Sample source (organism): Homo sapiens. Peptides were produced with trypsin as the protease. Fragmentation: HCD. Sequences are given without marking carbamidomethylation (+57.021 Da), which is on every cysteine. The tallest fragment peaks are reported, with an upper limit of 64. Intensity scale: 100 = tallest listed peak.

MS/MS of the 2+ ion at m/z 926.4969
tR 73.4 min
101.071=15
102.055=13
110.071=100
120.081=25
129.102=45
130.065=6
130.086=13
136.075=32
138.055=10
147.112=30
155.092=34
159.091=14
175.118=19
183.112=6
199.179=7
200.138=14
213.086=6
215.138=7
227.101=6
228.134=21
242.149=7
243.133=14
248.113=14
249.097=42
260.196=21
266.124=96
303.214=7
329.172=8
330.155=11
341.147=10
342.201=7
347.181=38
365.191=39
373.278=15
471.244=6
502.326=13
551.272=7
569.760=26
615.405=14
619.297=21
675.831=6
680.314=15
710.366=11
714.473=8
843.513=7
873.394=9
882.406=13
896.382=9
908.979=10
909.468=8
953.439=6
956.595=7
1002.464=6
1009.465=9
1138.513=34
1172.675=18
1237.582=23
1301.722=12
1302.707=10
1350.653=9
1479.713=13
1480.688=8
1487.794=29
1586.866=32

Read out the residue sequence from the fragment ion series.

A neutral mass of 1850.979 Da follows from the precursor at m/z 926.4969 with charge 2+.

y-ion ladder, read starting at the C-terminus, from H2O plus a proton (19.018):
y1 147.112: +128.094 = K
y2 260.196: +113.084 = L/I
y3 373.278: +113.082 = L/I
y4 502.326: +129.048 = E
y5 615.405: +113.079 = L/I
y6 714.473: +99.068 = V
y7 843.513: +129.040 = E
y8 956.595: +113.082 = L/I
y10 1172.675: +216.080 = a gap that fits D + T, or E + S (order open)
y11 1301.722: +129.047 = E
y12 1487.794: +186.072 = W
y13 1586.866: +99.072 = V
From: last y ion; to: whole peptide (MH+); difference: 265.12 = a gap that fits H + Q (order open)

b series | from N-terminus | start H+ (1.007):
b2 266.124: +265.117 = a gap that fits H + Q (order open)
b3 365.191: +99.067 = V
b4 551.272: +186.081 = W
b5 680.314: +129.042 = E
b7 896.382: +216.068 = a gap that fits D + T, or E + S (order open)
b8 1009.465: +113.083 = L/I
b9 1138.513: +129.048 = E
b10 1237.582: +99.069 = V
b11 1350.653: +113.071 = L/I
b12 1479.713: +129.060 = E
Subtracting water and the last b ion from MH+: 354.26 = a gap of unknown composition

The steps fix [265.117]VWE[216.068]LEVLELLK, where a mass stands for residues that they leave open. L stands for leucine or isoleucine, which have the same mass.

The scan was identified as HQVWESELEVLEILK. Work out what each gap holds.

Gap 265.117 -> HQ (265.117)
Gap 216.068 -> SE (216.075)
The peptide's calculated mass is 1850.978 Da.

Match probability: 0.99
Peak labels: 147.112: y1, 260.196: y2, 373.278: y3, 502.326: y4, 615.405: y5, 714.473: y6, 843.513: y7, 956.595: y8, 1172.675: y10, 1301.722: y11, 1487.794: y12, 1586.866: y13, 266.124: b2, 365.191: b3, 551.272: b4, 680.314: b5, 896.382: b7, 1009.465: b8, 1138.513: b9, 569.760: b9^2+, 1237.582: b10, 619.297: b10^2+, 1350.653: b11, 675.831: b11^2+, 1479.713: b12, 129.102: y1-H2O, 130.086: y1-NH3, 248.113: b2-H2O, 249.097: b2-NH3, 347.181: b3-H2O, 200.138: internal-QV-CO, 215.138: internal-EL-CO, 228.134: internal-QV, 243.133: internal-EL, 342.201: internal-LEV, 471.244: internal-ELEV, 101.071: Imm-Q, 102.055: Imm-E, 110.071: Imm-H, 159.091: Imm-W